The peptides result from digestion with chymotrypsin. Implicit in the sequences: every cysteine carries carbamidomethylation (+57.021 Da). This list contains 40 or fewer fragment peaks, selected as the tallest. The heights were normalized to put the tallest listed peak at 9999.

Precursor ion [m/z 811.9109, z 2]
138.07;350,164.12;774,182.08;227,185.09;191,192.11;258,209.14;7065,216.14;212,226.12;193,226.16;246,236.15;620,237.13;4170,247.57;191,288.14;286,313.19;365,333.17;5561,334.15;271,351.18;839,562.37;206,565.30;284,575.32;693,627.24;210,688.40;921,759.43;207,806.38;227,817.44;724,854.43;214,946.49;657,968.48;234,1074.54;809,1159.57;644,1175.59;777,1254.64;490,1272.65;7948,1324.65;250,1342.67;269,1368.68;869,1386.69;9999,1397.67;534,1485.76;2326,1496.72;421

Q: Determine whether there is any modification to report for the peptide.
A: Nope.

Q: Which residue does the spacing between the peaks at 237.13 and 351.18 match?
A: The gap amounts to 114.05; the matching residue is asparagine (N) at residue mass 114.04.

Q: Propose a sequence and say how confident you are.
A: HVNPTQEELREASL
How sure: confident
Competing matches: none in contention

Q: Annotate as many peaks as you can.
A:
m/z 209.14: a2+
m/z 237.13: b2+
m/z 333.17: b3-H2O+
m/z 334.15: b3-NH3+
m/z 351.18: b3+
m/z 575.32: y5+
m/z 688.40: y6+
m/z 806.38: b7+
m/z 817.44: y7+
m/z 946.49: y8+
m/z 1074.54: y9+
m/z 1175.59: y10+
m/z 1254.64: y11-H2O+
m/z 1272.65: y11+
m/z 1368.68: y12-H2O+
m/z 1386.69: y12+
m/z 1485.76: y13+

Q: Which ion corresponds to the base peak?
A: m/z 1386.69: y12+, the last 12 residues (NPTQEELREASL), charge 1+.

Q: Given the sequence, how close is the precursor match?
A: From the calculated m/z, 811.9103, an error of +0.8 ppm follows.

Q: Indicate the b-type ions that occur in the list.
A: b2, b3 and b7.